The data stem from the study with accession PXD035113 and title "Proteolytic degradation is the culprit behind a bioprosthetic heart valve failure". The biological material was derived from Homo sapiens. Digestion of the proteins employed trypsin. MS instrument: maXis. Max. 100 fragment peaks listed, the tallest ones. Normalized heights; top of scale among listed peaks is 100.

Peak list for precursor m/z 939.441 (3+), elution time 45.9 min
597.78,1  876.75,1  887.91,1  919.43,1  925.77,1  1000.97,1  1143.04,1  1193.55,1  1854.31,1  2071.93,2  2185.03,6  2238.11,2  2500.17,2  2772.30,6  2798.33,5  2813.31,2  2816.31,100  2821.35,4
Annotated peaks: y17 2+ 1000.97; y18 +A 2071.93; y19 +I 2185.03; y22 +DTV 2500.17; y23 3+ +Q 876.75; parent 2816.31
Proposed sequence: STQDTVIALDALSAYWIASHTTEER + a calcium ion in place of two protons (+37.947 Da) (site open), tentative
Measured neutral mass: 2815.301 Da